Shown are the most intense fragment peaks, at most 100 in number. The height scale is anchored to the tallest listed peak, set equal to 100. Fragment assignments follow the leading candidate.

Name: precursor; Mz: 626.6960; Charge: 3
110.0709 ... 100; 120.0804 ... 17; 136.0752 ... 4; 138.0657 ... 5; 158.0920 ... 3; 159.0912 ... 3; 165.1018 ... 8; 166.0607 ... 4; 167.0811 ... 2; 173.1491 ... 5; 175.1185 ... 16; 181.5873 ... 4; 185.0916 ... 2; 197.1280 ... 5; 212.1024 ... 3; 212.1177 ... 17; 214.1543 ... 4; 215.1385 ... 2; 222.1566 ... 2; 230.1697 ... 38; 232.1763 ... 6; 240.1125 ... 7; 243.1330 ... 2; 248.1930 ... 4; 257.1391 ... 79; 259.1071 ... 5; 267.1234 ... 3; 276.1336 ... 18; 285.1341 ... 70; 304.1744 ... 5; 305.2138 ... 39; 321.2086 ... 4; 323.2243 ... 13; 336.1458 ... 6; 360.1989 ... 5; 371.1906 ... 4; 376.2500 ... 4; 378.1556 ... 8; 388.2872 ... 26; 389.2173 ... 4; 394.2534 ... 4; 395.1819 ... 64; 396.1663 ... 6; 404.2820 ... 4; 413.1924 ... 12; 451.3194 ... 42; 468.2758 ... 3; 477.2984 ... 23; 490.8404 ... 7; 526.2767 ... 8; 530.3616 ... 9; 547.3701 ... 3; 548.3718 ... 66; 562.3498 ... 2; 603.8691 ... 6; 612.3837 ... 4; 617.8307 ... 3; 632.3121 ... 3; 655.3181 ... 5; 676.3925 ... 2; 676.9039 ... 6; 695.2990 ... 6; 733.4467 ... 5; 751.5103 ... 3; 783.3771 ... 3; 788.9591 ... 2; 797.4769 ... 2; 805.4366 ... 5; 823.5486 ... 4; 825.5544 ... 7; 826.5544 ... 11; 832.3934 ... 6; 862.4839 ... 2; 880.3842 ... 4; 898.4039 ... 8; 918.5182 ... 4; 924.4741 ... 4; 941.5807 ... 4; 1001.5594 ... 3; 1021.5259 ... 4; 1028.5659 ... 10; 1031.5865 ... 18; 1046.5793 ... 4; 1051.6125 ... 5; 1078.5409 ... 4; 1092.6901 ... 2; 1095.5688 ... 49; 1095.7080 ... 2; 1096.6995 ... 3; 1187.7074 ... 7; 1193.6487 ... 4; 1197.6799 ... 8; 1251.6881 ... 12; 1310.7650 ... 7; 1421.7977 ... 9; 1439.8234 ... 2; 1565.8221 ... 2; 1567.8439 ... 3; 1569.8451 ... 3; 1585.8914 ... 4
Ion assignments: 451.32 is y1 +K[+304.2071], 548.37 is y2 +P, 490.84 is y3^2+ +K[+304.2071], 1095.71 is y4 +D, 612.38 is y5^2+ +Q, 676.90 is y6^2+ +E, 733.45 is y7^2+ +L, 797.48 is y8^2+ +Q, 285.13 is b2 +HF, 413.19 is b3 +Q, 526.28 is b4 +L, 655.32 is b5 +E, 783.38 is b6 +Q, 898.40 is b7 +D, 530.36 is y2-H2O, 603.87 is y5-NH3^2+, 788.96 is y8-NH3^2+, 267.12 is b2-H2O, 395.18 is b3-H2O, 396.17 is b3-NH3, 257.14 is a2, 215.14 is internal LE-CO, 243.13 is internal LE, 276.13 is internal FQ, 371.19 is internal QLE, 389.22 is internal FQL, 676.39 is internal QDK[+304.2071], 805.44 is internal EQDK[+304.2071], 110.07 is Imm-H, 120.08 is Imm-F, 305.21 is intact tag
Putative peptide: HFQLEQDK[+304.2071]PK[+304.2071] (0.99)
Mods: a TMTpro tag on K8 and a TMTpro tag on K10 | Molecular formula: C73[13C]14H138N18[15N]4O23 | Theoretical neutral mass: 1877.0656 Da | Precursor mass error: +0.3 ppm | Explained intensity: 56% | Cleavages seen: 8 of 9 | Precursor neutral mass: 1877.066 Da

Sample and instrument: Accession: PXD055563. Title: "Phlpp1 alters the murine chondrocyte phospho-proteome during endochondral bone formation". In terms of species, the sample is from Mus musculus. Sample details: material: chondrocytes; extract: total protein (unenriched); fraction: 02. Protease: trypsin. The experiment used Orbitrap Fusion Lumos as its mass spectrometer.